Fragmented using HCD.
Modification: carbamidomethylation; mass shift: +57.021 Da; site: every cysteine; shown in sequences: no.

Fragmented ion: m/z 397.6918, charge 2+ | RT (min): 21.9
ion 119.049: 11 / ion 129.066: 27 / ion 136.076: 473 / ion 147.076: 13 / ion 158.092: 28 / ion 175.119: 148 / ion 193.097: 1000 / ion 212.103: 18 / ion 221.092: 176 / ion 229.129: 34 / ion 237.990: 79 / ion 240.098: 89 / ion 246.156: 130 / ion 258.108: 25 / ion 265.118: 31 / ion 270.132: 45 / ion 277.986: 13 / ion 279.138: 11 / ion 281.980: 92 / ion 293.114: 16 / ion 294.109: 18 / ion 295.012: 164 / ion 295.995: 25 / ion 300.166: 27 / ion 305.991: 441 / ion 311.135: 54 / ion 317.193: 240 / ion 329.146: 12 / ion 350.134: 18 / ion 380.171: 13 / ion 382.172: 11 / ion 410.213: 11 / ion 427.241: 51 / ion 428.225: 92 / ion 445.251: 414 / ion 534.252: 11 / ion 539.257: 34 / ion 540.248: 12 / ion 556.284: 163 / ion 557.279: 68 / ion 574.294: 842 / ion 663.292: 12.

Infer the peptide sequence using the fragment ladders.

For precursor m/z 397.6918 and charge 2+: neutral mass 793.369 Da.

y ladder as read from the C-terminus, with water plus a proton (19.018) as the base:
y1 175.119: +156.101 = R
y2 246.156: +71.037 = A
y3 317.193: +71.037 = A
y4 445.251: +128.058 = Q
y5 574.294: +129.043 = E
From the last y ion to the intact peptide (MH+): 220.08 = perhaps G + Y (order unknown)

b ladder, read from the N-terminal end, beginning with a proton (1.007):
b2 221.092: +220.085 = perhaps G + Y (order unknown)
b3 350.134: +129.042 = E

Together the steps give [220.085]EQAAR, with each open stretch written as its mass.

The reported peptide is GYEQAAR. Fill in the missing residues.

GY weighs 220.085, for the gap of 220.085.
Its calculated mass is 793.372 Da, and the precursor gives 793.369.

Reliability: firm
Fragment assignments: 136.076 imm(Y), 158.092 y1-NH3, 175.119 y1, 193.097 a2, 221.092 b2, 229.129 y2-NH3, 240.098 EQ-H2O internal, 246.156 y2, 258.108 EQ internal, 265.118 YE-CO internal, 279.138 y5-NH3++, 293.114 YE internal, 300.166 y3-NH3, 311.135 EQA-H2O internal, 317.193 y3, 329.146 EQA internal, 350.134 b3, 427.241 y4-H2O, 428.225 y4-NH3, 445.251 y4, 556.284 y5-H2O, 574.294 y5